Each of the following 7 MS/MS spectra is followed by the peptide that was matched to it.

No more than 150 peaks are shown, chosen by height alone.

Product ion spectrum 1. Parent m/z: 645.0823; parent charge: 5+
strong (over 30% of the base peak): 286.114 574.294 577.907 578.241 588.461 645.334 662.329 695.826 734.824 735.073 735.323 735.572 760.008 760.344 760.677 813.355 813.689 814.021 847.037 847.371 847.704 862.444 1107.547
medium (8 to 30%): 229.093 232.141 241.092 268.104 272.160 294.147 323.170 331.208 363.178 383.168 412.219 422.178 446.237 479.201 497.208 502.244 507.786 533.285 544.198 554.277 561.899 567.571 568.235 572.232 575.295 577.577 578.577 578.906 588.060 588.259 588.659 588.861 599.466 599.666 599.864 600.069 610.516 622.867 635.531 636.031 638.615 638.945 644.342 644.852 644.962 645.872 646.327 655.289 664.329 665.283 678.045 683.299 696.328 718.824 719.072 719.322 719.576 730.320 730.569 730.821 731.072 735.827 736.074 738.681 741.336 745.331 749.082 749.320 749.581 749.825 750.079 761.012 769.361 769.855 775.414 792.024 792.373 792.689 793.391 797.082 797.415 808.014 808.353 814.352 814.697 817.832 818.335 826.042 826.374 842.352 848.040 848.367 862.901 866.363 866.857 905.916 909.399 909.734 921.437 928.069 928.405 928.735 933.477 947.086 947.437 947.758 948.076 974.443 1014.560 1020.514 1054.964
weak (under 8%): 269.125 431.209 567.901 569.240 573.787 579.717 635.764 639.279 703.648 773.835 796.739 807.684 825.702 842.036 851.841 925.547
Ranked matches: {"GGGGGPGGWTC(cam)GLC(cam)HSWFPERDEYVAHM(ox)K": "secure"}
Explained intensity: 29%; Protein: Zinc finger protein 687 (ZNF687, Q8N1G0); Residues: 955-983
Explained peaks: {"847.37": "y20+++ isotope", "813.69": "y19+++ isotope", "847.70": "y20+++ 2nd isotope", "814.02": "y19+++ 2nd isotope", "847.04": "y20+++", "760.34": "y18+++ isotope", "813.36": "y19+++", "760.01": "y18+++", "760.68": "y18+++ 2nd isotope", "286.11": "b5+", "695.83": "y11++", "848.04": "y20+++ 3rd isotope", "814.35": "y19+++ 3rd isotope", "479.20": "b8-H2O+", "696.33": "y11++ isotope", "761.01": "y18+++ 3rd isotope", "229.09": "b4+", "769.36": "y12++", "502.24": "y4+", "947.09": "y23+++", "422.18": "b7-H2O+", "383.17": "b6+", "905.92": "y14++", "294.15": "y2+", "665.28": "b9-H2O+", "268.10": "b5-H2O+", "928.41": "y22+++ isotope", "974.44": "y15++", "928.07": "y22+++", "497.21": "b8+", "928.74": "y22+++ 2nd isotope", "431.21": "y3+", "269.13": "internal-GGGP"}

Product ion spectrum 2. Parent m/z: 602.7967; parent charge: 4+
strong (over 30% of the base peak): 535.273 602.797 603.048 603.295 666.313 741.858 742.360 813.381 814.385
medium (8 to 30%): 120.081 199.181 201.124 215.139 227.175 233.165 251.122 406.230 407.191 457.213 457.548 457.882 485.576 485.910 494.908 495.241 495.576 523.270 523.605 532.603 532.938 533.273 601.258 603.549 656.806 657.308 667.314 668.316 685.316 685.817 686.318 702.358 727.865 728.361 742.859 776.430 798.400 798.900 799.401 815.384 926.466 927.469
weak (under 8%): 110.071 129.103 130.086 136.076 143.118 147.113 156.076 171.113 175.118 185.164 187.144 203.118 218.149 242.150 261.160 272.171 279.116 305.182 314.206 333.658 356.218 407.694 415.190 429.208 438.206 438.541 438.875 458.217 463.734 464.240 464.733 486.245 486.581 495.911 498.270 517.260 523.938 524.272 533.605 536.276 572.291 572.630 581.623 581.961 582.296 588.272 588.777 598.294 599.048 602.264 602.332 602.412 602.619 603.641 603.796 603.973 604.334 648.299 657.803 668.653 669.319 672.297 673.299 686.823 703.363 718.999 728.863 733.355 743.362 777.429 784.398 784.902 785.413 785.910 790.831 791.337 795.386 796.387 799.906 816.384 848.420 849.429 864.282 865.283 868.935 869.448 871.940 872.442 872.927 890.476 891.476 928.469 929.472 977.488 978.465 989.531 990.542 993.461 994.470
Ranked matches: {"REEGEAFAREHGLIFMETSAK": "secure"}
Explained intensity: 80%; Protein: Ras-related protein Rab-2B (RAB2B, Q8WUD1); Residues: 131-151
Explained peaks: {"813.38": "y7+", "666.31": "y6+", "741.86": "b13++", "814.39": "y7+ isotope", "742.36": "b13++ isotope", "535.27": "y5+", "603.05": "precursor++++ isotope", "602.80": "precursor++++", "603.30": "precursor++++ 2nd isotope", "685.32": "b12++", "926.47": "y8+", "685.82": "b12++ isotope", "494.91": "b13+++", "798.40": "b14++", "742.86": "b13++ 2nd isotope", "457.21": "b12+++", "120.08": "immonium F", "798.90": "b14++ isotope", "667.31": "y6+ isotope", "815.38": "y7+ 2nd isotope", "532.60": "b14+++", "495.24": "b13+++ isotope", "406.23": "y4+", "927.47": "y8+ isotope", "457.55": "b12+++ isotope", "603.55": "precursor++++ 3rd isotope", "199.18": "internal-LI-CO", "686.32": "b12++ 2nd isotope", "532.94": "b14+++ isotope", "799.40": "b14++ 2nd isotope", "495.58": "b13+++ 2nd isotope", "668.32": "y6+ 2nd isotope", "227.18": "internal-LI", "656.81": "b11++", "657.31": "b11++ isotope", "407.19": "y7++", "457.88": "b12+++ 2nd isotope", "533.27": "b14+++ 2nd isotope", "233.17": "internal-IF-CO", "201.12": "y2-NH3+", "251.12": "internal-FM-CO", "743.36": "b13++ 3rd isotope", "536.28": "y5+ isotope", "305.18": "y3+", "147.11": "y1+", "129.10": "y1-H2O+", "672.30": "b6+", "581.62": "b15+++", "517.26": "y5-H2O+", "872.44": "b15++ isotope", "928.47": "y8+ 2nd isotope", "261.16": "internal-IF", "871.94": "b15++", "438.21": "b11+++", "438.54": "b11+++ isotope", "279.12": "internal-FM", "686.82": "b12++ 3rd isotope", "588.27": "b10++", "581.96": "b15+++ isotope", "582.30": "b15+++ 2nd isotope", "130.09": "y1-NH3+", "598.29": "precursor-H2O++++", "816.38": "y7+ 3rd isotope", "495.91": "b13+++ 3rd isotope", "993.46": "b17-NH3++", "533.61": "b14+++ 3rd isotope", "673.30": "b6+ isotope", "218.15": "y2+", "588.78": "b10++ isotope", "407.69": "y7++ isotope", "799.91": "b14++ 3rd isotope", "143.12": "internal-GL-CO", "415.19": "b3+", "110.07": "immonium H", "463.73": "y8++", "868.94": "y15++", "929.47": "y8+ 3rd isotope", "458.22": "b12+++ 3rd isotope", "333.66": "y6++", "648.30": "y6-H2O+", "669.32": "y6+ 3rd isotope", "171.11": "internal-GL", "438.88": "b11+++ 2nd isotope"}

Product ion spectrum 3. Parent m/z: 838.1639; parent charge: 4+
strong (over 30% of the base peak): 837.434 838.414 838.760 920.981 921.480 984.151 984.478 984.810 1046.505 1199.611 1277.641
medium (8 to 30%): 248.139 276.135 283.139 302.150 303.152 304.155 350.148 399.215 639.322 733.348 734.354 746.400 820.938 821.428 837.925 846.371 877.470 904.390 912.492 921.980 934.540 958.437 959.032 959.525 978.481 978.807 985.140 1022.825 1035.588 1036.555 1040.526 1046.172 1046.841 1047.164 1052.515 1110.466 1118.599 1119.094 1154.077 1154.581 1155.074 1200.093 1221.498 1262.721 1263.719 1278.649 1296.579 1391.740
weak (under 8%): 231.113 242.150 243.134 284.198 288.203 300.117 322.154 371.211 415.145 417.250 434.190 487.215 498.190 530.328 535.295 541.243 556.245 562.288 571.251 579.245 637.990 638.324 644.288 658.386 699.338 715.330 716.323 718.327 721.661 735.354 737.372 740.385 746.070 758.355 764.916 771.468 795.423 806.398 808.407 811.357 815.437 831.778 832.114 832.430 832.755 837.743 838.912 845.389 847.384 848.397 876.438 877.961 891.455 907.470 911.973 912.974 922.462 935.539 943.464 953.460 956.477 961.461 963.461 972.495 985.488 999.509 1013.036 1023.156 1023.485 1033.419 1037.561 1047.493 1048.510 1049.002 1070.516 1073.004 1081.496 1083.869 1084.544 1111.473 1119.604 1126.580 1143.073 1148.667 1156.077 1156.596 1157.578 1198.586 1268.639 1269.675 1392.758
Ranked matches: {"VLADPSDDTKGFFDPNTHENLTYLQLLER picked at isotope +1": "probable"}
Explained intensity: 36%; Protein: Plectin (PLEC, Q15149); Residues: 2979-3007
Explained peaks: {"921.48": "y15++ isotope", "920.98": "y15++", "984.48": "y25+++ isotope", "984.81": "y25+++ 2nd isotope", "984.15": "y25+++", "1046.51": "y27+++ isotope", "985.14": "y25+++ 3rd isotope", "1035.59": "y8+", "1154.58": "y19++ isotope", "1154.08": "y19++", "1046.84": "y27+++ 2nd isotope", "921.98": "y15++ 2nd isotope", "1262.72": "y10+", "1046.17": "y27+++", "1391.74": "y11+", "1263.72": "y10+ isotope", "1155.07": "y19++ 2nd isotope", "978.48": "y16++", "934.54": "y7+", "658.39": "y5+", "415.15": "internal-DPSD", "1083.87": "y28+++", "1081.50": "b11-H2O+", "1148.67": "y9+", "530.33": "y4+", "644.29": "internal-PSDDTK", "417.25": "y3+", "764.92": "y12++", "935.54": "y7+ isotope", "815.44": "y13++", "1268.64": "y21++", "911.97": "y15-H2O++", "284.20": "b3+", "771.47": "y6+"}

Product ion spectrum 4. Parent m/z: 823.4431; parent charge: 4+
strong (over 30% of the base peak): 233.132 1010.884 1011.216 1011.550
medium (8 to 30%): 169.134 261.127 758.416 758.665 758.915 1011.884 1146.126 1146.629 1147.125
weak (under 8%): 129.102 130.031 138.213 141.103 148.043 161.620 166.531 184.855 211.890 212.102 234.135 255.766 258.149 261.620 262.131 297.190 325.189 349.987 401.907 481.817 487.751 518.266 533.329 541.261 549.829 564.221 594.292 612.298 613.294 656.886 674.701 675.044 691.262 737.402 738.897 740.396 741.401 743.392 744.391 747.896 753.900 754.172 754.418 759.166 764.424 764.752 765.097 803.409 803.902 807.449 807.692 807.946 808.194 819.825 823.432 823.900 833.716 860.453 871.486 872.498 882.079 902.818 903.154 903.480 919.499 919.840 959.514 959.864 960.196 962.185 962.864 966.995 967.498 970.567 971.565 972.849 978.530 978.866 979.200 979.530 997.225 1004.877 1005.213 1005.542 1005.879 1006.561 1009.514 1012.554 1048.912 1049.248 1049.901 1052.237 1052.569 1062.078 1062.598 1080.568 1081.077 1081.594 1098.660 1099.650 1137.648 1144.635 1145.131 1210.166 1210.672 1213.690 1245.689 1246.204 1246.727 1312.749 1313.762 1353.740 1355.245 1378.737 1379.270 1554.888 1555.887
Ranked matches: {"M(ox)IPGGLSEAKPATPEIQEIVDKVKPQLEEK": "secure"}
Explained intensity: 82%; Protein: Cystatin-A (CSTA, P01040); Residues: 1-30
Explained peaks: {"1011.22": "y28+++ isotope", "1011.55": "y28+++ 2nd isotope", "1010.88": "y28+++", "233.13": "a2+", "1011.88": "y28+++ 3rd isotope", "758.67": "y28++++ isotope", "1146.63": "y20++ isotope", "1146.13": "y20++", "758.92": "y28++++ 2nd isotope", "261.13": "b2+", "758.42": "y28++++", "1147.13": "y20++ 2nd isotope", "234.14": "a2+ isotope", "979.20": "y27+++ 2nd isotope", "978.87": "y27+++ isotope", "743.39": "y6+", "129.10": "y1-H2O+", "978.53": "y27+++", "759.17": "y28++++ 3rd isotope", "1312.75": "y11+", "1210.67": "y21++ isotope", "764.75": "y20+++ isotope", "807.45": "precursor-CH4SO++++", "1378.74": "b26-NH3++", "1210.17": "y21++", "871.49": "y7+", "903.15": "y24+++ isotope", "764.42": "y20+++", "325.19": "internal-IPGG", "1213.69": "y10+", "1245.69": "y22++", "979.53": "y27+++ 3rd isotope", "549.83": "y9++", "959.51": "y26+++", "970.57": "y8+", "262.13": "b2+ isotope", "1062.08": "y18++", "903.48": "y24+++ 2nd isotope", "297.19": "internal-AKP", "541.26": "internal-PGGLSE", "674.70": "y17+++", "1554.89": "y13+", "1353.74": "y24++", "962.86": "b27+++", "1098.66": "y9+", "1313.76": "y11+ isotope", "656.89": "y11++", "1555.89": "y13+ isotope", "971.57": "y8+ isotope", "744.39": "y6+ isotope", "212.10": "internal-PGG", "902.82": "y24+++", "258.15": "y2-H2O+"}

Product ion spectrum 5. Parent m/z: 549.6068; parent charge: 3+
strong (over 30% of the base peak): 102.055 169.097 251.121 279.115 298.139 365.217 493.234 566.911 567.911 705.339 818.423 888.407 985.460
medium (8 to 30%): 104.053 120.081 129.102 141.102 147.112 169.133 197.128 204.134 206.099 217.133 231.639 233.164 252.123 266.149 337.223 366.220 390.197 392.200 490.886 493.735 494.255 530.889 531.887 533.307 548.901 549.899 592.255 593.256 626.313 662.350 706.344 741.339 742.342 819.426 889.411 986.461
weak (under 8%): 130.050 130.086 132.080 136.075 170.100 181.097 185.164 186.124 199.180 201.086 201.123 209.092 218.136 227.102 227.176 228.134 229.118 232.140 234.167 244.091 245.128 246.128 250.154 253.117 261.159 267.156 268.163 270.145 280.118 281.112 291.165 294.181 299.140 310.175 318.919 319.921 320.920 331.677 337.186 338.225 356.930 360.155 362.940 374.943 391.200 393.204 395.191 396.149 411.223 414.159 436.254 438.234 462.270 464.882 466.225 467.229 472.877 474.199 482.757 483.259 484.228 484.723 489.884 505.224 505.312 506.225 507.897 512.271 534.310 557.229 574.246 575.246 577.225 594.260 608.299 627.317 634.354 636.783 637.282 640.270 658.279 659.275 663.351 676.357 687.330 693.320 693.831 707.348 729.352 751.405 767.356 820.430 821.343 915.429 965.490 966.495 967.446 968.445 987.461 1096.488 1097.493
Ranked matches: {"PAPVPAEPFDNTTYK": "secure"}
Explained intensity: 45%; Protein: NADH dehydrogenase [ubiquinone] flavoprotein 3, mitochondrial (NDUFV3, P56181); Residues: 58-72
Explained peaks: {"493.23": "y8++", "365.22": "b4+", "985.46": "y8+", "102.06": "immonium E", "888.41": "y7+", "298.14": "internal-PAE", "169.10": "b2+", "741.34": "y6+", "533.31": "b6+", "493.74": "y8++ isotope", "120.08": "immonium F", "986.46": "y8+ isotope", "266.15": "b3+", "662.35": "b7+", "337.22": "a4+", "147.11": "y1+", "366.22": "b4+ isotope", "889.41": "y7+ isotope", "626.31": "y5+", "129.10": "y1-H2O+", "494.26": "y4-H2O+", "141.10": "a2+", "742.34": "y6+ isotope", "310.18": "y2+", "130.09": "y1-NH3+", "136.08": "immonium Y", "505.31": "a6+", "360.16": "internal-PFD", "411.22": "y3+", "634.35": "a7+", "534.31": "b6+ isotope", "663.35": "b7+ isotope", "512.27": "y4+", "1096.49": "y9-H2O+", "967.45": "y8-H2O+", "575.25": "internal-PFDNT", "462.27": "b5+", "987.46": "y8+ 2nd isotope", "299.14": "internal-PAE isotope", "627.32": "y5+ isotope", "484.72": "y8-NH3++", "474.20": "internal-PFDN", "294.18": "internal-PVP", "395.19": "internal-PAEP", "968.45": "y8-H2O+ isotope", "268.16": "internal-APV", "484.23": "y8-H2O++", "608.30": "y5-H2O+", "170.10": "b2+ isotope", "1097.49": "y9-H2O+ isotope", "338.23": "a4+ isotope"}

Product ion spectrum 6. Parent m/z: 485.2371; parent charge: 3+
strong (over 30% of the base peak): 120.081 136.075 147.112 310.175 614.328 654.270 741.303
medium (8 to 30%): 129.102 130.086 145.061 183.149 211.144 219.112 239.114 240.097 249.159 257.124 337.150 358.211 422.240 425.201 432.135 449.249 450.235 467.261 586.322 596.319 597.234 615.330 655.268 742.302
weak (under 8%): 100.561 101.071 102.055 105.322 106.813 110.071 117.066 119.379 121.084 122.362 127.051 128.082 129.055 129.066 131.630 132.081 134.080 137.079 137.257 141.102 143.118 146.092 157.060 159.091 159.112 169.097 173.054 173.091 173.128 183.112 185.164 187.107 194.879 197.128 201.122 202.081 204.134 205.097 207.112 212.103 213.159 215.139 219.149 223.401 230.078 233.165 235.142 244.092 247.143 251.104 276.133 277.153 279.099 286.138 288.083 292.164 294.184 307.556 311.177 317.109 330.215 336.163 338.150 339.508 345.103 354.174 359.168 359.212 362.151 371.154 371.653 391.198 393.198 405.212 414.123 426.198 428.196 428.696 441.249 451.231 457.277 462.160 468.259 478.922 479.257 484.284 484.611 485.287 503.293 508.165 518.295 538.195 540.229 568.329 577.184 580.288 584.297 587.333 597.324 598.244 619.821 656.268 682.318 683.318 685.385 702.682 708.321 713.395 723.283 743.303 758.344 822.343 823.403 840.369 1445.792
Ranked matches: {"QQPLFVSGGDDYK": "secure"}
Explained intensity: 74%; Protein: Coatomer subunit alpha (COPA, P53621); Residues: 62-74
Explained peaks: {"741.30": "y7+", "120.08": "immonium F", "310.18": "y2+", "654.27": "y6+", "614.33": "b5+", "136.08": "immonium Y", "147.11": "y1+", "257.12": "b2+", "742.30": "y7+ isotope", "337.15": "b3-NH3+", "450.24": "b4-NH3+", "129.10": "y1-H2O+", "183.15": "internal-PL-CO", "239.11": "b2-H2O+", "467.26": "b4+", "596.32": "b5-H2O+", "449.25": "b4-H2O+", "211.14": "internal-PL", "358.21": "internal-PLF", "145.06": "internal-SG", "130.09": "y1-NH3+", "425.20": "y3+", "615.33": "b5+ isotope", "655.27": "y6+ isotope", "240.10": "b2-NH3+", "311.18": "y2+ isotope", "292.16": "y2-H2O+", "540.23": "y4+", "219.15": "internal-FV-CO", "117.07": "internal-SG-CO", "345.10": "internal-GGDD", "121.08": "immonium F isotope", "159.11": "internal-VS-CO", "354.17": "b3+", "101.07": "a1+", "371.15": "y7++", "597.32": "b5-H2O+ isotope", "840.37": "y8+", "743.30": "y7+ 2nd isotope", "187.11": "internal-VS", "457.28": "internal-PLFV", "288.08": "internal-GDD", "251.10": "internal-DY-CO", "371.65": "y7++ isotope", "359.21": "internal-PLF isotope", "713.40": "b6+", "137.08": "immonium Y isotope", "169.10": "internal-VS-H2O", "338.15": "b3-NH3+ isotope", "317.11": "internal-SGGD", "230.08": "internal-GGD", "391.20": "internal-FVSG", "247.14": "internal-FV", "362.15": "y7-H2O++", "202.08": "internal-SGG", "336.16": "b3-H2O+", "656.27": "y6+ 2nd isotope", "127.05": "internal-SG-H2O", "173.05": "internal-GD", "279.10": "internal-DY"}

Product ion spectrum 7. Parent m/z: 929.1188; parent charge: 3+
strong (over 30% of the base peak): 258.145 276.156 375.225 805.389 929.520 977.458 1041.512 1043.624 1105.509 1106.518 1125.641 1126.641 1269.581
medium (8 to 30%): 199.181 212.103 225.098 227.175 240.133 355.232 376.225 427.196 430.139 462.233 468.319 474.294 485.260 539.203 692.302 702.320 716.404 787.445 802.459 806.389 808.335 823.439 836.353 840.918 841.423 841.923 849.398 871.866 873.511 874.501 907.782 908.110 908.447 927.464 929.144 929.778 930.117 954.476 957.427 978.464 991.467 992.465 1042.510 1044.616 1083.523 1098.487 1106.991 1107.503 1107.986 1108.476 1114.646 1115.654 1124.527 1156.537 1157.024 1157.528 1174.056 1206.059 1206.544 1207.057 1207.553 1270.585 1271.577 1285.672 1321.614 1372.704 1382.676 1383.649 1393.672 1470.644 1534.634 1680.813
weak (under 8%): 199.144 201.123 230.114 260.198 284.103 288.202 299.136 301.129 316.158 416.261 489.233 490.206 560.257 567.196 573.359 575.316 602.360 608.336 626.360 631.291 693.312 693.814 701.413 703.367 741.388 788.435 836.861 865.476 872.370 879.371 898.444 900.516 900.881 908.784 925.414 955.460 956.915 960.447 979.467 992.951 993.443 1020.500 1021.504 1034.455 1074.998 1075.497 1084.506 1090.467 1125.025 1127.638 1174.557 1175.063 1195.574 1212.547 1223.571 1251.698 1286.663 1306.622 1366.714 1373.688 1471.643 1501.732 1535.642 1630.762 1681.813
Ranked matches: {"M(ox)RGETTLWNPGC(cam)DHAGIATQVVVEK": "secure"}
Explained intensity: 42%; Protein: Valine--tRNA ligase (VARS1, P26640); Residues: 370-394
Explained peaks: {"1105.51": "b9+", "375.23": "y3+", "276.16": "y2+", "258.15": "y2-H2O+", "805.39": "b7+", "1043.62": "y10+", "1106.52": "b9+ isotope", "1041.51": "b9-CH4SO+", "474.29": "y4+", "840.92": "y16++", "1114.65": "y11+", "991.47": "b8+", "873.51": "y8+", "841.42": "y16++ isotope", "1106.99": "b20++", "992.47": "b8+ isotope", "1042.51": "b9-CH4SO+ isotope", "806.39": "b7+ isotope", "1115.65": "y11+ isotope", "908.11": "precursor-CH4SO+++ isotope", "908.45": "precursor-CH4SO+++ 2nd isotope", "1156.54": "b21++", "430.14": "internal-PGC(cam)D", "1470.64": "b13-CH4SO+", "1206.06": "b22++", "1534.63": "b13+", "907.78": "precursor-CH4SO+++", "692.30": "b6+", "1680.81": "y16+", "1098.49": "b20-NH3++", "927.46": "b8-CH4SO+", "836.35": "b14++", "841.92": "y16++ 2nd isotope", "871.87": "b15++", "802.46": "y7+", "376.23": "y3+ isotope", "490.21": "b4+", "693.31": "b6+ isotope", "1471.64": "b13-CH4SO+ isotope", "741.39": "b7-CH4SO+", "626.36": "y12++", "573.36": "y5+", "956.92": "b17++", "872.37": "b15++ isotope", "1681.81": "y16+ isotope", "1034.46": "b19-NH3++", "1251.70": "y12+", "1535.64": "b13+ isotope", "836.86": "b14++ isotope", "701.41": "y6+", "567.20": "internal-PGC(cam)DH", "908.78": "precursor-CH4SO+++ 3rd isotope", "1366.71": "y13+"}

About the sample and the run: The material is from Homo sapiens. Protein digestion was performed with trypsin. Fragmentation = HCD.